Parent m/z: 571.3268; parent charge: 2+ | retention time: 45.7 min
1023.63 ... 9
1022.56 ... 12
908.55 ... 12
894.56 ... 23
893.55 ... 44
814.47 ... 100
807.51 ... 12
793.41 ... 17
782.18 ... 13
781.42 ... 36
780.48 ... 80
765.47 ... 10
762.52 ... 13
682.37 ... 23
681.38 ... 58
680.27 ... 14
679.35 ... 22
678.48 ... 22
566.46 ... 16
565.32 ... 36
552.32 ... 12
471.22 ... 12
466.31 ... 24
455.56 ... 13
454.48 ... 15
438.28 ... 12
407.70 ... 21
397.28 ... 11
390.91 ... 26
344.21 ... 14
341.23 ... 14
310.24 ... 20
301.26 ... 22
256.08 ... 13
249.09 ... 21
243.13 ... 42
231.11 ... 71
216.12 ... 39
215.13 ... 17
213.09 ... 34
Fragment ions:
b8	780.48
y2-H2O	231.11
b7	681.38
b9	893.55
b2	216.12
b8 iso1	781.42
b8^2	390.91
b9 iso1	894.56
b7 iso1	682.37
y2	249.09
y3-H2O	344.21
b7^2	341.23
b8-H2O	762.52
b10	1022.56
b5	471.22
b10 iso1	1023.63
Candidate: SKPASPIVLET
Confidence: 0.99
Modified residues: none | Molecular formula: C51H88N12O17 | Theoretical neutral mass: 1140.6390 Da | Precursor mass error: +0.0 ppm | Explained intensity: 48% | Termini: one end was not made by the enzyme

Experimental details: Sample from Arabidopsis thaliana. Conditions of this sample: genotype: DCS6 overexpression (YFP tag); treatment: immunoprecipitation bait DCS6 (YFP tag). Proteolysis: trypsin. Measured on Orbitrap Fusion (HCD). Low-resolution MS/MS; allow 0.5 m/z on fragment masses.